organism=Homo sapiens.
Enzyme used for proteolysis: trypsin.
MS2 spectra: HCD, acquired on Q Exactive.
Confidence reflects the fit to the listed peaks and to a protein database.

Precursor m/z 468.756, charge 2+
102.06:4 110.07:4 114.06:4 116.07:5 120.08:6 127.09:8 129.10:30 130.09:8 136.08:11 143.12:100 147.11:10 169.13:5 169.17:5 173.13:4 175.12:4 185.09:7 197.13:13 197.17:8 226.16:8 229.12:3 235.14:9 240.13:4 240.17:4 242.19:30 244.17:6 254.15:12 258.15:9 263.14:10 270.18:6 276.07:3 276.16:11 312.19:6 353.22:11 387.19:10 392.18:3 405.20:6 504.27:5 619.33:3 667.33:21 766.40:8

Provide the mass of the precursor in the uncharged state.
Using (m/z − 1.00728) × 2, the mass is 935.497 Da.

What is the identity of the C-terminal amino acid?
It is lysine (K).

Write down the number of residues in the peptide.
7 amino acid residues.

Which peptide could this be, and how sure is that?
(cam)-IVYVEEK
Certainty: 0.85
Lower-ranked matches: something unlisted [0.15]

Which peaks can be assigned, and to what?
[(102.06, "immonium E"), (129.10, "y1-H2O"), (130.09, "y1-NH3"), (136.08, "immonium Y"), (143.12, "a1"), (147.11, "y1"), (229.12, "internal-VE"), (235.14, "internal-VY-CO"), (242.19, "a2"), (258.15, "y2-H2O"), (263.14, "internal-VY"), (270.18, "b2"), (276.16, "y2"), (387.19, "y3-H2O"), (392.18, "internal-YVE"), (405.20, "y3"), (504.27, "y4"), (667.33, "y5"), (766.40, "y6")]

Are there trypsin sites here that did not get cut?
None were missed.

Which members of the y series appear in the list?
y1, y2, y3, y4, y5 and y6.

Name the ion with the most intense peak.
m/z 143.12 is a1: the first residue (I), charge 1+, minus CO.

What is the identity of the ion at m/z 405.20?
m/z 405.20 is identified as y3, representing the last 3 residues (EEK), charge 1+.